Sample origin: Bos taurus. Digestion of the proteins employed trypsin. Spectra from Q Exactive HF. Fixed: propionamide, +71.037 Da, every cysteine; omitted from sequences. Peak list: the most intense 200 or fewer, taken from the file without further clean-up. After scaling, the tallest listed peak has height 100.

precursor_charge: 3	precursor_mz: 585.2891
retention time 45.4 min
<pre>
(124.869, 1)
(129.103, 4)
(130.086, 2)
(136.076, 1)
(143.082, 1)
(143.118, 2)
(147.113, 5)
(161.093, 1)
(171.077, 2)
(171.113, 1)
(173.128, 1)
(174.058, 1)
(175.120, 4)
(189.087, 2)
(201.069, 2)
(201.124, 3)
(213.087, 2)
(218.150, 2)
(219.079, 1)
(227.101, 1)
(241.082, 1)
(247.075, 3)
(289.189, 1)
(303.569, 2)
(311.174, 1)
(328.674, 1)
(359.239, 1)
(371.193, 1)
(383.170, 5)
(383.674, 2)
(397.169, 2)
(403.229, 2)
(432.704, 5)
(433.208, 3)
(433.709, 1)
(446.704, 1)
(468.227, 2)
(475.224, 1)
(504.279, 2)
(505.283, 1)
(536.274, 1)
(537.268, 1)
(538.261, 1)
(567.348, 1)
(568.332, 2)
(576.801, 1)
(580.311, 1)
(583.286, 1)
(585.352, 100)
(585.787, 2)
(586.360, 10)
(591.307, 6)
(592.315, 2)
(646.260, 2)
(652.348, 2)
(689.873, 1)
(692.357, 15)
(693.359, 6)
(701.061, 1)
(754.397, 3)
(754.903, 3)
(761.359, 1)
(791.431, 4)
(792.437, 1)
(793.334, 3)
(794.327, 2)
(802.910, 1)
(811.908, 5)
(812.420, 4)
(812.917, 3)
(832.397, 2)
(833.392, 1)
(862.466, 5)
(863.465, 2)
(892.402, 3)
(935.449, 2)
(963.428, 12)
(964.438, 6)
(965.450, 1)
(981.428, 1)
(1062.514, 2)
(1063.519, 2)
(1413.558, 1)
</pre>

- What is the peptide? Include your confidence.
  MDENRFVAVTSTNAAK - firm

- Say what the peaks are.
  {"147.113": "y1", "218.150": "y2", "289.189": "y3", "403.229": "y4", "504.279": "y5", "591.307": "y6", "692.357": "y7", "791.431": "y8", "862.466": "y9", "689.873": "y13++", "754.397": "y14++", "811.908": "y15++", "247.075": "b2", "646.260": "b5", "793.334": "b6", "397.169": "b6++", "892.402": "b7", "446.704": "b7++", "963.428": "b8", "1062.514": "b9", "129.103": "y1-H2O", "130.086": "y1-NH3", "201.124": "y2-NH3", "802.910": "y15-H2O++", "219.079": "a2", "143.082": "int(AA)", "143.118": "int(VA-CO)", "161.093": "int(TS-CO)", "171.077": "int(TS-H2O)", "171.113": "int(VA)", "189.087": "int(TS)", "505.283": "y5 isotope", "592.315": "y6 isotope", "693.359": "y7 isotope", "754.903": "y14++ isotope", "792.437": "y8 isotope", "863.465": "y9 isotope", "964.438": "b8 isotope", "965.450": "b8 2nd isotope", "1063.519": "b9 isotope"}

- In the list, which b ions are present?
  b2, b5, b6, b7, b8 and b9.